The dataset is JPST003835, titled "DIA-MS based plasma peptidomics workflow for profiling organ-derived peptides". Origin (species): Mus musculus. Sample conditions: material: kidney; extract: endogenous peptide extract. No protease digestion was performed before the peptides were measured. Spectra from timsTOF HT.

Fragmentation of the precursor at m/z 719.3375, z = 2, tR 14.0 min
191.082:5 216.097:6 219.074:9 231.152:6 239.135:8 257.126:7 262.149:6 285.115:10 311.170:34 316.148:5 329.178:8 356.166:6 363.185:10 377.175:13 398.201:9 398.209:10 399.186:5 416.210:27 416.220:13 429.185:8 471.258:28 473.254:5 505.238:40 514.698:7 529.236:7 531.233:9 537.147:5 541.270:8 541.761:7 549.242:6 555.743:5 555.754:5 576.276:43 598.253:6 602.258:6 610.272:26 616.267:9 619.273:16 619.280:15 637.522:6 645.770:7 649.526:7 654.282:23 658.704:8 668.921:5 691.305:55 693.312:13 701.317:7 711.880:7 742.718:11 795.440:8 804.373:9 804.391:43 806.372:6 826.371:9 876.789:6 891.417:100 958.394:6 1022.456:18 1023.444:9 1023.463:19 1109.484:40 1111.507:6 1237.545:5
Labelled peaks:
216.097 → internal-SQ
262.149 → y2
311.170 → b3-H2O
316.148 → internal-SID
329.178 → b3
377.175 → y3
398.201 → b4-H2O
399.186 → b4-NH3
416.210 → b4
505.238 → y4
529.236 → b5-H2O
576.276 → y5
610.272 → y11-H2O^2
616.267 → b6-H2O
619.280 → y11^2
654.282 → y12-NH3^2
691.305 → y6
804.391 → y7
891.417 → y8
1022.456 → y9
1023.463 → y9 isotope
1109.484 → y10
1237.545 → y11
Peptide matches: {"LSQSMSIDAQDSR": "near certain"}
PTMs: none
Formula: C56H96N18O24S
Matched intensity: 63%
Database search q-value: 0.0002
Taxon: Mus musculus
Measured neutral mass: 1436.660 Da
Order taken from the database: L1-S2, S12-R13